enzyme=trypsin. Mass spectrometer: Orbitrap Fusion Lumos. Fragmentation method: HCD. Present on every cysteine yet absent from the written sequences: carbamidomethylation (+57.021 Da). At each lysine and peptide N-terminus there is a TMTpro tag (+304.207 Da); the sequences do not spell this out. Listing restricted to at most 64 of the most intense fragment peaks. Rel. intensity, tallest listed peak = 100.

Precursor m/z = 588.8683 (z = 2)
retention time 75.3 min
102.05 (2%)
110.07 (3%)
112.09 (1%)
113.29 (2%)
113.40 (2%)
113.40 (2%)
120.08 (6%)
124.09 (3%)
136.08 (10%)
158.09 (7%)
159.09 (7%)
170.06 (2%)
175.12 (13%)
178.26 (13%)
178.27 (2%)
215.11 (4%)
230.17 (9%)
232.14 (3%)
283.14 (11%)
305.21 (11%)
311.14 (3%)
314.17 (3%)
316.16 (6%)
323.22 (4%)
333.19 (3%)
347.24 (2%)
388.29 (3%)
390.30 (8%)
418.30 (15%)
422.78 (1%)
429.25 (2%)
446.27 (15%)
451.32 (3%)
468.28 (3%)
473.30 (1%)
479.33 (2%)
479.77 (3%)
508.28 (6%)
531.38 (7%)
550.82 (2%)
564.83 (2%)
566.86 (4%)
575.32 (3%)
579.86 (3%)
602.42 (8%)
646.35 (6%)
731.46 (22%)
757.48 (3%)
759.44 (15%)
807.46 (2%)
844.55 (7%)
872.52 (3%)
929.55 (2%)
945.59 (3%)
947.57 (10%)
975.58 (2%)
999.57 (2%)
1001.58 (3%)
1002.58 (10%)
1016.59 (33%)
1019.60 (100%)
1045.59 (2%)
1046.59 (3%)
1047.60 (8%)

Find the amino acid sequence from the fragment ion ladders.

The neutral mass of the precursor (m/z 588.8683, 2+) is 1175.722 Da.

y ladder, starting at 19.018 for water plus a proton, read from the C-terminus:
y1 175.12: +156.10 = R
y2 232.14: +57.02 = G
y3 333.19: +101.05 = T
y4 446.27: +113.08 = L/I
y5 575.32: +129.05 = E
y6 646.35: +71.03 = A
y7 759.44: +113.09 = L/I
End of the y ladder to MH+: 417.29 = L/I with the terminal +304.21

For the b series, read from the N-terminus and start from a proton (1.007):
b1 418.30: +417.29 = L/I with the terminal +304.21
b2 531.38: +113.08 = L/I
b3 602.42: +71.04 = A
b4 731.46: +129.04 = E
b5 844.55: +113.09 = L/I
Spacing between the final b ion and MH+ minus water: 314.17 = unidentified residues

Answer: the peptide is ILAELTGR, with calculated mass 1175.720 Da. The masses do not tell L from I, so that choice is not read from the ladders.

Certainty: firm
Peak annotations: y1 (175.12), y2 (232.14), y3 (333.19), y4 (446.27), y5 (575.32), y6 (646.35), y7 (759.44), b1 (418.30), b2 (531.38), b3 (602.42), b4 (731.46), b5 (844.55), y1-NH3 (158.09), y2-NH3 (215.11), y3-NH3 (316.16), y4-NH3 (429.25), a1 (390.30), precursor-H2O^2 (579.86), int(LAE) (314.17), E immonium (102.05), R-NH3 immonium (112.09), cleaved tag (305.21)